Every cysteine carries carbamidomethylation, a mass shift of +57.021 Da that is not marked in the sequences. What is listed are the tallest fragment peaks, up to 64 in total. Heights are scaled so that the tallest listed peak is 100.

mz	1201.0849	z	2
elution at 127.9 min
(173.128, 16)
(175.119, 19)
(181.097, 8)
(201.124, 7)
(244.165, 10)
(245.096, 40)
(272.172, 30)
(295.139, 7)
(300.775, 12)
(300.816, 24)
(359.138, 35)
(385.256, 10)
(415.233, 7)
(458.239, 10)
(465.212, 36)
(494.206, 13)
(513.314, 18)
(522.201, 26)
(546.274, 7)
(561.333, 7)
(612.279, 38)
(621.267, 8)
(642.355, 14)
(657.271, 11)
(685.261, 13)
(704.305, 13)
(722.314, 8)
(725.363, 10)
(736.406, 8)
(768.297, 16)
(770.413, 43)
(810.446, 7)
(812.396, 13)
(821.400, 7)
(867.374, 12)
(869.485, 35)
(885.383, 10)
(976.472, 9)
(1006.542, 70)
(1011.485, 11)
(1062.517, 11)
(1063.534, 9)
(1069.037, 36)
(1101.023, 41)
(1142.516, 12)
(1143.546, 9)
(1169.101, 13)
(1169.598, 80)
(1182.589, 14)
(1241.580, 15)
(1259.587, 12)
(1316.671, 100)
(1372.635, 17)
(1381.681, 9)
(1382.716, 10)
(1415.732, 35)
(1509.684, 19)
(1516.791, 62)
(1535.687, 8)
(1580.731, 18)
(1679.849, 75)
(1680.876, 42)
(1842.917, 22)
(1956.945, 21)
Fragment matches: 1316.671 y10 | 1169.598 y9 | 1679.849 y13 | 1006.542 y8 | 1516.791 y12 | 770.413 y6 | 1101.023 y17^2 | 245.096 internal-PM[Oxidation] | 1415.732 y11 | 869.485 y7 | 359.138 internal-PM[Oxidation]N | 272.172 y2 | 522.201 internal-PM[Oxidation]NY | 1842.917 y14 | 1956.945 y15 | 175.119 y1 | 513.314 y4 | 173.128 a2 | 642.355 y5 | 704.305 b6-H2O | 685.261 internal-PM[Oxidation]NYY | 867.374 b7-H2O | 885.383 b7 | 385.256 y3 | 722.314 b6 | 201.124 b2
Candidate: SLPM[Oxidation]NYYTVFYHVQEQLPR
Est. probability: 99%
PTMs: oxidation on M4 | Chemical formula: C111H161N27O31S | Monoisotopic mass: 2400.1573 Da | Explained intensity: 62% | Backbone bonds with an ion: 16 of 18 | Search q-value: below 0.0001 | Organism: Rattus norvegicus | Measured neutral mass: 2400.155 Da | Order not fixed by the main ion series: S1-L2, P3-M4

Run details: The material is from Rattus norvegicus. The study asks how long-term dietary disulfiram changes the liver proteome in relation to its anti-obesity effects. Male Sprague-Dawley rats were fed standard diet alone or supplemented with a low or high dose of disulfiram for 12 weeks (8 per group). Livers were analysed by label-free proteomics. Liver homogenized in sodium deoxycholate buffer, reduced/alkylated (TCEP, chloroacetamide), trypsin digested, SDB-RPS StageTip cleanup; nanoLC C18 120 min gradient, Q Exactive HF-X DDA top20 HCD positive mode; MaxQuant LFQ. Proteins were cut into peptides with trypsin. Acquired with HCD fragmentation.